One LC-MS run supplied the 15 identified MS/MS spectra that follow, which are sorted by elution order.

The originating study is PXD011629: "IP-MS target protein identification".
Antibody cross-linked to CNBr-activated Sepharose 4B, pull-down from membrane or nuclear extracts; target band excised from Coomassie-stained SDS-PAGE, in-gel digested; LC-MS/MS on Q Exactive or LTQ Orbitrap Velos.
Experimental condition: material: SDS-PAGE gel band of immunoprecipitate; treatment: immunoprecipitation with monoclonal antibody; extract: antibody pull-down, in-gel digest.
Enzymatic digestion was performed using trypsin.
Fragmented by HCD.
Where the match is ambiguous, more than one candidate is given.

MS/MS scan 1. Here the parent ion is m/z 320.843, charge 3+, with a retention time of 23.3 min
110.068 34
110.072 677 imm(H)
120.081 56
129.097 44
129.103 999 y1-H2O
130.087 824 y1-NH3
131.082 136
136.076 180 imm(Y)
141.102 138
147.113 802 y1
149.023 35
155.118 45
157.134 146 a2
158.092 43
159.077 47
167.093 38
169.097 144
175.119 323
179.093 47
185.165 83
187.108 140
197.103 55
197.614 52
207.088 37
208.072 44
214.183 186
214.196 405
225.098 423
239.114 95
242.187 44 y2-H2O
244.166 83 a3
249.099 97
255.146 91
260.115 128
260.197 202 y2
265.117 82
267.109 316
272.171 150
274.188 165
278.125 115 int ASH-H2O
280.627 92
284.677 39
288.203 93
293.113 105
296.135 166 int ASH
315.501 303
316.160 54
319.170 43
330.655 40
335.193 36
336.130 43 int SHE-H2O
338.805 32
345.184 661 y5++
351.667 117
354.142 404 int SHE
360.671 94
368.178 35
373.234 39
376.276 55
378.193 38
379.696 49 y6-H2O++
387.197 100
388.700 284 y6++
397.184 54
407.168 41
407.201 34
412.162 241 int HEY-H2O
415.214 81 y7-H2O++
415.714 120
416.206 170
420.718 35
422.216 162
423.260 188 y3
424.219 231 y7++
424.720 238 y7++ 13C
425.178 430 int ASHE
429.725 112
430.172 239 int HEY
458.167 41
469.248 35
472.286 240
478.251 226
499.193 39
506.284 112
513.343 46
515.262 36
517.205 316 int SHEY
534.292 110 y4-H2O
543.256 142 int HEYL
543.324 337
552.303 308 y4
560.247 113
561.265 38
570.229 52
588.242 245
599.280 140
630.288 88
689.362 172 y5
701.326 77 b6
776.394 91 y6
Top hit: LASHEYLK (prob. 99%)
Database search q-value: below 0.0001
From protein: Lactadherin (MFGE8, Q08431)

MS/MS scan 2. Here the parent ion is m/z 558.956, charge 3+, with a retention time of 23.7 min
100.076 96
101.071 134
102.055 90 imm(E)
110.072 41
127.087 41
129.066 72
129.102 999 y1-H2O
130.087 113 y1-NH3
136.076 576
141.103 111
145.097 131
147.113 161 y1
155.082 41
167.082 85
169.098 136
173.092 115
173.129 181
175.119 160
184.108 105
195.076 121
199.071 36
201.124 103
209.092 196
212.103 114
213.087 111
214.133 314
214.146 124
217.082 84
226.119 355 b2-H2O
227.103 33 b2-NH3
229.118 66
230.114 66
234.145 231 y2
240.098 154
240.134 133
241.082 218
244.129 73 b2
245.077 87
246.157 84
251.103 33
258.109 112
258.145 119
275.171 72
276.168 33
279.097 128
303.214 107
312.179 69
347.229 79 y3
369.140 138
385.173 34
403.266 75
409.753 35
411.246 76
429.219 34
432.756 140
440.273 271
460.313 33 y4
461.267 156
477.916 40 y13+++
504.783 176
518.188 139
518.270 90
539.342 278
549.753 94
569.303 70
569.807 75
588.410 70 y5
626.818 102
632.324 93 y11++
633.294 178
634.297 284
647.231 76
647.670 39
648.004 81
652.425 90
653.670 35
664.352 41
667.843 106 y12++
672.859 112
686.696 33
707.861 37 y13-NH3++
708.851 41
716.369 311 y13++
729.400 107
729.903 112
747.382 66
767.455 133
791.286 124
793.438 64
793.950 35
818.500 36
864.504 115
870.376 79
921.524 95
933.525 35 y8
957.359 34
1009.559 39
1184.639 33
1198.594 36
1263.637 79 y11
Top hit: DKPASENSEEKLISK (prob. 99%)
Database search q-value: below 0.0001
From protein: AT-rich interactive domain-containing protein 1A (ARID1A, O14497)

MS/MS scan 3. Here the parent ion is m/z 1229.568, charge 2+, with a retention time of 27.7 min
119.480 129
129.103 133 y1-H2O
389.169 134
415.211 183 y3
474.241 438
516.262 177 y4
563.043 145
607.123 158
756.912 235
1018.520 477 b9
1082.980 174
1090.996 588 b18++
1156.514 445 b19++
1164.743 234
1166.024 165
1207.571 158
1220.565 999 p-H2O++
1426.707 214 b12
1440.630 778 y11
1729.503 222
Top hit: LKEQSIFGDHRDEEEETHMK (prob. 90%)
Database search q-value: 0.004
From protein: Drebrin (DBN1, Q16643)

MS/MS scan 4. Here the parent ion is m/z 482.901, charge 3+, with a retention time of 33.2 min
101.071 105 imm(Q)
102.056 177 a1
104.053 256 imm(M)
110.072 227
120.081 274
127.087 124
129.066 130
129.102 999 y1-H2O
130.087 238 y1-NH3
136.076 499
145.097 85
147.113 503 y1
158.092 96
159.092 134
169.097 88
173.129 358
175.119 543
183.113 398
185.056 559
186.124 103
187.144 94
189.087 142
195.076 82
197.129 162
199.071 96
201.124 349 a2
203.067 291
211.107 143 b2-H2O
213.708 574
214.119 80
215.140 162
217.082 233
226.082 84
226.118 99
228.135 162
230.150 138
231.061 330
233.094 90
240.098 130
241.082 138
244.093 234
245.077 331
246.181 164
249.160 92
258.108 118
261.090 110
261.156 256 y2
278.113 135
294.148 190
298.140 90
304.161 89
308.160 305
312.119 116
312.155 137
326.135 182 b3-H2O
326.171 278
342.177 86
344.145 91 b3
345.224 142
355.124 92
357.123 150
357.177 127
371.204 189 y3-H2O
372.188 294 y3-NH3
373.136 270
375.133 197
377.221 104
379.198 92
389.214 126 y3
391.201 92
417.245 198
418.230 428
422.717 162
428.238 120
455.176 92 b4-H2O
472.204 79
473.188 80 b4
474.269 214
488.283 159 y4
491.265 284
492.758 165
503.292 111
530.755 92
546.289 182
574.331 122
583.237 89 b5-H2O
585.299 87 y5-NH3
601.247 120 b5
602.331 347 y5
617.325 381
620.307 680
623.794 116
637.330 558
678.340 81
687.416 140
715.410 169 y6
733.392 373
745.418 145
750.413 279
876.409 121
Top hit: EVDEQMLNVQNK (prob. 95%)

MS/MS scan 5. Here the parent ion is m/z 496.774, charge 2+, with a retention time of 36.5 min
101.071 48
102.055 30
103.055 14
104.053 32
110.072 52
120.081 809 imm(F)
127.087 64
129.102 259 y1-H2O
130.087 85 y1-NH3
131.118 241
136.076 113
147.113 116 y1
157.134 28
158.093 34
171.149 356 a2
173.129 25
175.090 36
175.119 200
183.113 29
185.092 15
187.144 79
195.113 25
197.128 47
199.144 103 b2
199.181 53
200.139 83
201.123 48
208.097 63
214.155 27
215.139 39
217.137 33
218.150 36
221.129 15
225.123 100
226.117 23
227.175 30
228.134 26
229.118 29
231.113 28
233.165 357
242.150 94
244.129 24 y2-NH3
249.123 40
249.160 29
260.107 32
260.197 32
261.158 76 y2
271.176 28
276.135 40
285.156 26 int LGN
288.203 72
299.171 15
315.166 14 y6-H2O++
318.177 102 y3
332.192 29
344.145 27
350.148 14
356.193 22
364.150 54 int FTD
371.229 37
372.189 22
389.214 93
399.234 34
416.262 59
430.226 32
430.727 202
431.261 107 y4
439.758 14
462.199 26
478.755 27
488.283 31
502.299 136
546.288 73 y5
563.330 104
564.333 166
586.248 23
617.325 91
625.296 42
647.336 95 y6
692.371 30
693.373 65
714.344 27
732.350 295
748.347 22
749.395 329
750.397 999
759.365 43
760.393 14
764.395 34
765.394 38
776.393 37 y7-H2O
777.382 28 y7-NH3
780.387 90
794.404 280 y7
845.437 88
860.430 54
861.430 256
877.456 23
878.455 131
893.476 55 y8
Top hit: VVFTDLGNK (prob. 99%)
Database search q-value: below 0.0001
Probable co-eluting peptide: LQGEFQLR (2+, m/z 495.77): 175.119 [y1], 242.150 [b2], 288.203 [y2], 299.171 [b3], 416.262 [y3], 563.330 [y4], 692.371 [y5], 749.395 [y6], 877.456 [y7]

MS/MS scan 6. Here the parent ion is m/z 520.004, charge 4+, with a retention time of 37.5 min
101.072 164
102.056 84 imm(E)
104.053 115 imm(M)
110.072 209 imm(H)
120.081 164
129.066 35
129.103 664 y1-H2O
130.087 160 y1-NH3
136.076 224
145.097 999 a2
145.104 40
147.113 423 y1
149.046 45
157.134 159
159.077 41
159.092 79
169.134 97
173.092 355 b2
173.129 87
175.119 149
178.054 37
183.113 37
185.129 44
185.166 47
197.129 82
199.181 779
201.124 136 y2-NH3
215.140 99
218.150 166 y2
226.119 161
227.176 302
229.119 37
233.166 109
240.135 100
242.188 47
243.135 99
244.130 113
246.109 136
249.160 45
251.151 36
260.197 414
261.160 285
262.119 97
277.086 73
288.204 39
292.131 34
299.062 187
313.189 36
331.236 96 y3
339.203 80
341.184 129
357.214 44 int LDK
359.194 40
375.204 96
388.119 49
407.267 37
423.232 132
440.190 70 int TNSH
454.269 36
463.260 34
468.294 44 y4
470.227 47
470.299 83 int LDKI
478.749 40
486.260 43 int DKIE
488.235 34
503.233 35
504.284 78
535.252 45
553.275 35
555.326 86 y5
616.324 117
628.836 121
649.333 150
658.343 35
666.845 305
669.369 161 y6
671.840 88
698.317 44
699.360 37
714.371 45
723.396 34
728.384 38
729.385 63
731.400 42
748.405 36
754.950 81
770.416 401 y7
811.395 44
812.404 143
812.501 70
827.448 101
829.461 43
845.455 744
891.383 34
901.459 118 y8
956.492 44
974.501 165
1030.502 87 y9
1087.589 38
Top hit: TALDKIEEM(ox)EMTNSHLAK (prob. 99%)
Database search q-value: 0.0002
From protein: Leucine-rich repeat flightless-interacting protein 2 (LRRFIP2, Q9Y608)

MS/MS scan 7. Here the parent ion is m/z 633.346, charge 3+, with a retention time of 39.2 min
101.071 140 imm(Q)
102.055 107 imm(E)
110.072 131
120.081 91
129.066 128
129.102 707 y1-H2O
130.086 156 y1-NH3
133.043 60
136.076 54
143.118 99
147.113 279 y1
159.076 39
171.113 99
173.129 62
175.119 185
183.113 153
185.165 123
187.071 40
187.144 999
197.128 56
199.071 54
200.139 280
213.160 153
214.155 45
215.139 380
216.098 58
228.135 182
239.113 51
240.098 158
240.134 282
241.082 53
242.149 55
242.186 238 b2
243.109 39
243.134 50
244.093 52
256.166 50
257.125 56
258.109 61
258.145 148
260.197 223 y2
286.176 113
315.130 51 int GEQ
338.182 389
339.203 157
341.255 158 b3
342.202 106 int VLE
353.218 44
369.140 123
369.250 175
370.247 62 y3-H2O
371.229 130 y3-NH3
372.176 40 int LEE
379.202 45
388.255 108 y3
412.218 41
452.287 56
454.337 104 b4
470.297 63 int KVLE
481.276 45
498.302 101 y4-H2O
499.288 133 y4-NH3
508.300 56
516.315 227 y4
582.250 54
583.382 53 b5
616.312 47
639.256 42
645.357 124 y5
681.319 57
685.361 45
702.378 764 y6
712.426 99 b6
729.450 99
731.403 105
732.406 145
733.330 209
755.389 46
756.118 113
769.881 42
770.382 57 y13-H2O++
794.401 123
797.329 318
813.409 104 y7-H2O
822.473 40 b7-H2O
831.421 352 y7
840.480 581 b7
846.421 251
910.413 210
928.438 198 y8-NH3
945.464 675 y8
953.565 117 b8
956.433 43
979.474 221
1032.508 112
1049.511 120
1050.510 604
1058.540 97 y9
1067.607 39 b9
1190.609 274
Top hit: IKVLEEQINEGEQQLK (prob. 99%)
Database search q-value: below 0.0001
From protein: Sorting nexin-4 (SNX4, O95219)

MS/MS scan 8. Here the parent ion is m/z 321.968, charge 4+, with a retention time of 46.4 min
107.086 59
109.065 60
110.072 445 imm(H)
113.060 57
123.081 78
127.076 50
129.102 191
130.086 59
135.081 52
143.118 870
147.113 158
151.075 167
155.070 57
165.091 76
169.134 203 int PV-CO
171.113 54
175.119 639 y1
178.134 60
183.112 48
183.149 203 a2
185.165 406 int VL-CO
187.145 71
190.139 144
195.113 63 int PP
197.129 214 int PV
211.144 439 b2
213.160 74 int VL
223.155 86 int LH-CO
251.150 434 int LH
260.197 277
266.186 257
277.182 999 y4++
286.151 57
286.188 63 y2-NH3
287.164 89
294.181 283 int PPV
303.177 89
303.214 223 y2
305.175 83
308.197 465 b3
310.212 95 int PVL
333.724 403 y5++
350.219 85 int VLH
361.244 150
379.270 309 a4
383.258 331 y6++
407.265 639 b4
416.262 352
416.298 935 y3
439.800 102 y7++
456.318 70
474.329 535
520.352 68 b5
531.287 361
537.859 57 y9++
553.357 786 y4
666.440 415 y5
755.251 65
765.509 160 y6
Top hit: LPPVLVLHLKR (prob. 98%)
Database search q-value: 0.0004

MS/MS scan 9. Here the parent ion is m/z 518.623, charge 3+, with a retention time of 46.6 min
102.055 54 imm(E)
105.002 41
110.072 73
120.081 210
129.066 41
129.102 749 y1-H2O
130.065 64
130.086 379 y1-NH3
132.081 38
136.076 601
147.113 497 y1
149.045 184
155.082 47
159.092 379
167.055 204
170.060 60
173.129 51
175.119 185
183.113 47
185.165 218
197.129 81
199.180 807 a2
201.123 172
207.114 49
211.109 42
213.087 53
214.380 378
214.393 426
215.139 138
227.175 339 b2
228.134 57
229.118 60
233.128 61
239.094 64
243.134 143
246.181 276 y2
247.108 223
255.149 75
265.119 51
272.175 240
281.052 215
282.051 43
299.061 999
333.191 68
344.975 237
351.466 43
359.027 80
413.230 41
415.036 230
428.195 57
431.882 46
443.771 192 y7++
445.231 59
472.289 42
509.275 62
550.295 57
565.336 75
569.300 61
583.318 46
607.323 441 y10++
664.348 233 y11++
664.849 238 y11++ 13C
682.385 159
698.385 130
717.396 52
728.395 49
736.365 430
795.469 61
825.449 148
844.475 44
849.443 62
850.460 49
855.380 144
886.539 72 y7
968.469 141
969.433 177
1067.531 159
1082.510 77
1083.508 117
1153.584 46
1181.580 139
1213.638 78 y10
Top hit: LLNPDDLREEIVK (prob. 90%)
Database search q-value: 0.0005
From protein: Ankyrin repeat and LEM domain-containing protein 2 (ANKLE2, Q86XL3)

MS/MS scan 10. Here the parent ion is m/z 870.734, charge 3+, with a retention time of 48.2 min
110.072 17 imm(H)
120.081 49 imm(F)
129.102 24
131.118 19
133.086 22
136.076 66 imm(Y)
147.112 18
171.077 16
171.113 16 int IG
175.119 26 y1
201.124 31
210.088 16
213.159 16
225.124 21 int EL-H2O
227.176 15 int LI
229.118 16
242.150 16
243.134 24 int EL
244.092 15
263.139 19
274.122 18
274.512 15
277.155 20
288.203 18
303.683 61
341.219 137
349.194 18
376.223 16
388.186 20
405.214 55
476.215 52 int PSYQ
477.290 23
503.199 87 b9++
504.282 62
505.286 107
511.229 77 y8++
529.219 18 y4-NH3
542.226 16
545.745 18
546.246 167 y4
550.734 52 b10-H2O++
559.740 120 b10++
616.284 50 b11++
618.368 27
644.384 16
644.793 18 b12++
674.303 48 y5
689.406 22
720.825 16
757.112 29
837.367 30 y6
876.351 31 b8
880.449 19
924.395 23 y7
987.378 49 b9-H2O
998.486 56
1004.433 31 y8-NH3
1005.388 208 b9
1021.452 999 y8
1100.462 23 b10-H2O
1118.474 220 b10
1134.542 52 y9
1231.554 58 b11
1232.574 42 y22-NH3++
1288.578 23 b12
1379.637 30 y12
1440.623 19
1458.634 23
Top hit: ESSHNSSFELIGSTIPSYQPC(cam)NR (prob. 99%)
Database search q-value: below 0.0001
From protein: Claspin (CLSPN, Q9HAW4)

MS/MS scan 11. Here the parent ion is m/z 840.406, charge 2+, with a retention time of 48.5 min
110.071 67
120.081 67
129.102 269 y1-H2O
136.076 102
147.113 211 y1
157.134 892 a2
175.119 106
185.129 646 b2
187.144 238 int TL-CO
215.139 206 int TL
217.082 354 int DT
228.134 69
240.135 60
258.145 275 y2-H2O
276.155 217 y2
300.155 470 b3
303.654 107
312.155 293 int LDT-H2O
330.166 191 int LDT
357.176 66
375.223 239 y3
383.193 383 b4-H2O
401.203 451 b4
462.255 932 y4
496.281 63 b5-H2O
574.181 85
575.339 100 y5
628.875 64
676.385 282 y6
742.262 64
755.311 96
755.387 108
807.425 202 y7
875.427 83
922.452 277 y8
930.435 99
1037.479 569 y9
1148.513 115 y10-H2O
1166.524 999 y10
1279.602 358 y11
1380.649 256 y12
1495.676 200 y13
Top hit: ALDTLEDDMTISVEK (prob. 99%)
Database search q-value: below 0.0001
From protein: Squalene synthase (FDFT1, P37268)

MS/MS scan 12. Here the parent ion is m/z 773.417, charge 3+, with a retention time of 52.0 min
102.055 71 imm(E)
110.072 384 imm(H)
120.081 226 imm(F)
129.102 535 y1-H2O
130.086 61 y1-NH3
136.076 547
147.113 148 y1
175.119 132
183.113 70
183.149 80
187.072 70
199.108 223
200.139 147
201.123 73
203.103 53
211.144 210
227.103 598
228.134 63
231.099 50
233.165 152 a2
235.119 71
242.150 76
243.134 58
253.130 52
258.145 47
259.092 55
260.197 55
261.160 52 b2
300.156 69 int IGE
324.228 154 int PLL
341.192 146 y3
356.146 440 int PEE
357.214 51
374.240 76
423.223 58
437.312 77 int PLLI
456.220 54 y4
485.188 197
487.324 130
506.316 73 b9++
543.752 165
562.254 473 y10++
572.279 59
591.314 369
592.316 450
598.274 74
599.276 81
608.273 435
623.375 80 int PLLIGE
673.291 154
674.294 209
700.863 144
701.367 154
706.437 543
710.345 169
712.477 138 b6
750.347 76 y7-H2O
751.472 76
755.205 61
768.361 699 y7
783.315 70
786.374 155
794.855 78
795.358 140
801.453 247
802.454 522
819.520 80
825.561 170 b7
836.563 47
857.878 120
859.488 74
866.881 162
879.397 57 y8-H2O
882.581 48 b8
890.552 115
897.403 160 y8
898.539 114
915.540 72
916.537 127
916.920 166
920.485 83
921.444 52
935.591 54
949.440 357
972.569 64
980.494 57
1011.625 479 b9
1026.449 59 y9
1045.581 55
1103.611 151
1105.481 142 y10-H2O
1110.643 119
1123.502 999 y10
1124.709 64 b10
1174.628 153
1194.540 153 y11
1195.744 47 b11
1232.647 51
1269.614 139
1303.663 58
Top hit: FLKPLLIGELAPEEPSQDHGK (prob. 99%)
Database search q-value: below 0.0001
From protein: Acyl-CoA 6-desaturase (FADS2, O95864)
Probable co-eluting peptide: TREGNDLYHEMIESGVINLK (3+, m/z 773.39): 260.197 [y2], 374.240 [y3], 487.324 [y4], 673.291 [b6], 786.374 [b7], 859.488 [y8], 949.440 [b8], 972.569 [y9], 1103.611 [y10]

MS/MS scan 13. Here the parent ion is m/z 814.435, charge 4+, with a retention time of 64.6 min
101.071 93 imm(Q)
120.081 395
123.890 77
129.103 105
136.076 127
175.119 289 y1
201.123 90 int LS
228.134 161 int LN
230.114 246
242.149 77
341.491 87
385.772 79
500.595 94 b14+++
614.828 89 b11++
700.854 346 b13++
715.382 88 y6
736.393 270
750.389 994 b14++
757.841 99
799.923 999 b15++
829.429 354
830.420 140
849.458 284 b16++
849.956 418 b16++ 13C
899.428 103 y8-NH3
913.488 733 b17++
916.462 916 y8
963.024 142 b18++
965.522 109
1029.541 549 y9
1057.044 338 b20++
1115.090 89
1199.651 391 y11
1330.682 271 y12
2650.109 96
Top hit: IRHVDAHATLNDGVVVQVMGLLSNNNQALR (prob. 90%)
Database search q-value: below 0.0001
From protein: Ras GTPase-activating protein-binding protein 1 (G3BP1, Q13283)

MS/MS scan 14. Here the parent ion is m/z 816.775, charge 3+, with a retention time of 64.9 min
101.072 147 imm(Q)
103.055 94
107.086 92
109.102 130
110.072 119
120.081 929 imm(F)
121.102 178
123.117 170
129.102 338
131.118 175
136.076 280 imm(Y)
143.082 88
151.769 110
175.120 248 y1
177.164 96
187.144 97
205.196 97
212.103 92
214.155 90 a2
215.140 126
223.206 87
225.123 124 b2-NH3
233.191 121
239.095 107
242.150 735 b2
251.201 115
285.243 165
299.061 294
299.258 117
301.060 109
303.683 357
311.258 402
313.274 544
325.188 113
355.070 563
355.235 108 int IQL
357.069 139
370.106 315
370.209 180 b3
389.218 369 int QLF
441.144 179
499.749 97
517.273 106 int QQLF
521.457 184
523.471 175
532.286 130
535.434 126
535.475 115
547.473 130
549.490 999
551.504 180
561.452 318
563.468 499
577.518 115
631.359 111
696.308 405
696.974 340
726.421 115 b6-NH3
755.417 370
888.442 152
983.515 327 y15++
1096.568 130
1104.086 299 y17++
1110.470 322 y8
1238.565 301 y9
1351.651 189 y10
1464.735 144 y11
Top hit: LQQLFIQLILKQEQEEYER (prob. 90%)
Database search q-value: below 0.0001
From protein: Unconventional myosin-Ig (MYO1G, B0I1T2)

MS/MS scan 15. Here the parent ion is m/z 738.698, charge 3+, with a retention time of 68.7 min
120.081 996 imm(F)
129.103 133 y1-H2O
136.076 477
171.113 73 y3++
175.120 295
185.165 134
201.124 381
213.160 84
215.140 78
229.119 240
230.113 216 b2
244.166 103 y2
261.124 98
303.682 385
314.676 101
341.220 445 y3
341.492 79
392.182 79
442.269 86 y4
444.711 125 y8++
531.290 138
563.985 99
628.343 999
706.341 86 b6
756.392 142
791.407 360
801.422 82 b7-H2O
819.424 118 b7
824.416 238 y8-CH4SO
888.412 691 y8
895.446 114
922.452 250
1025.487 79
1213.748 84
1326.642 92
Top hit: TQLFDTLVNFFPDSM(ox)TPPK (prob. 90%)
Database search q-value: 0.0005
From protein: Muskelin (MKLN1, Q9UL63)
Probable co-eluting peptide: DLYANTVLSGGTTMYPGIADR (3+, m/z 739.03): 175.120 [y1], 229.119 [b2], 392.182 [b3], 531.290 [y5], 628.343 [y6], 791.407 [y7], 922.452 [y8]